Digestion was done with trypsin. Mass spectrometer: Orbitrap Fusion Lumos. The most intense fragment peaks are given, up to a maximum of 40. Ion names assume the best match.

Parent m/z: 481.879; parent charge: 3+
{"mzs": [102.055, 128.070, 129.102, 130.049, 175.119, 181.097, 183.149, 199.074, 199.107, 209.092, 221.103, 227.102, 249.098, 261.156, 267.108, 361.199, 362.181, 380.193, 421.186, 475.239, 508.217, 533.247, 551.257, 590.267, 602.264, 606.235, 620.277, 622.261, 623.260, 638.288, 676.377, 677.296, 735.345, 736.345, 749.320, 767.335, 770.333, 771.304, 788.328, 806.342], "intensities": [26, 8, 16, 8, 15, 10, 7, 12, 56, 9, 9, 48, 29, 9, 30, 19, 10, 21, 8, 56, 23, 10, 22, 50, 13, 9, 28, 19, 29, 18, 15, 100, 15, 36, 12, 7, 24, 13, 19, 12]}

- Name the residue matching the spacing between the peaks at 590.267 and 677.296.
  The residue mass of serine (S) is 87.032, which matches the gap of 87.029.

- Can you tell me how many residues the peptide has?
  Length: 13 residues.

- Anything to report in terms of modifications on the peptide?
  No modifications to list.

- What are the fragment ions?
  y1 +R (175.119) | y2 +W (361.199) | y3 +N (475.239) | y4 +D (590.267) | y5 +S (677.296) | y6 +E (806.342) | b2 +EH (267.108) | b3 +L (380.193) | b6 +GGG (551.257) | b7 +S (638.288) | b8 +E (767.335) | y6-18 (788.328) | b2-18 (249.098) | b3-18 (362.181) | b6-18 (533.247) | b7-18 (620.277) | b8-18 (749.320) | a1 (102.055)

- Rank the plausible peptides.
  EHLGGGSESDNWR (0.99)

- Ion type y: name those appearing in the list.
  y1, y2, y3, y4, y5 and y6.

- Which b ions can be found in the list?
  b2, b3, b6, b7 and b8.

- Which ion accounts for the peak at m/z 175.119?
  At m/z 175.119 the ion is y1, which denotes the last residue (R), charge 1+.